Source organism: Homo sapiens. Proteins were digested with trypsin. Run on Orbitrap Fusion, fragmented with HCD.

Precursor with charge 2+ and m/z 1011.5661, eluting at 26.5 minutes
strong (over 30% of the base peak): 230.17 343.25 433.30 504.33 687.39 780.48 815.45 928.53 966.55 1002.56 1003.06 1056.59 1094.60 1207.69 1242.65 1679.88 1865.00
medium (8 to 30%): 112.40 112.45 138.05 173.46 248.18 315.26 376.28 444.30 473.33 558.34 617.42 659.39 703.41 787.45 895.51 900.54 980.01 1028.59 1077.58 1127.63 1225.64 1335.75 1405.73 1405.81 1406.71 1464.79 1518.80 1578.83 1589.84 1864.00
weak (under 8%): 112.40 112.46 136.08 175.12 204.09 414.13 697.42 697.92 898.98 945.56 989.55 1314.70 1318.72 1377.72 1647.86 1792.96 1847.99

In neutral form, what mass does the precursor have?
Applying (m/z − 1.00728) × 2 yields 2021.118 Da.

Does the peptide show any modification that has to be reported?
Yes, it bears a TMT 6/10/11-plex tag on the N-terminus and a TMT 6/10/11-plex tag on K14.

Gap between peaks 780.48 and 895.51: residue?
The spacing comes out at 115.03. That corresponds to aspartate (D), residue mass 115.03.

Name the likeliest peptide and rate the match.
(tmt)-ITNEQLQADYLAGK(tmt)
Confidence: 0.99

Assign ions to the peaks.
immonium Y at 136.08, intact tag at 230.17, a1 at 315.26, b1 at 343.25, y1 at 376.28, y2 at 433.30, b2 at 444.30, y3 at 504.33, b3 at 558.34, y4 at 617.42, a4 at 659.39, b4 at 687.39, y5 at 780.48, a5 at 787.45, b5 at 815.45, y6 at 895.51, a6 at 900.54, b6 at 928.53, y7 at 966.55, precursor-H2O²⁺ at 1002.56, precursor-NH3²⁺ at 1003.06, a7 at 1028.59, b7 at 1056.59, y8-NH3 at 1077.58, y8 at 1094.60, b8 at 1127.63, y9 at 1207.69, b9 at 1242.65, y10-NH3 at 1318.72, y10 at 1335.75, a10 at 1377.72, b10 at 1405.73, y11 at 1464.79, b11 at 1518.80, y12 at 1578.83, b12 at 1589.84, y13 at 1679.88

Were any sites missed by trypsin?
None.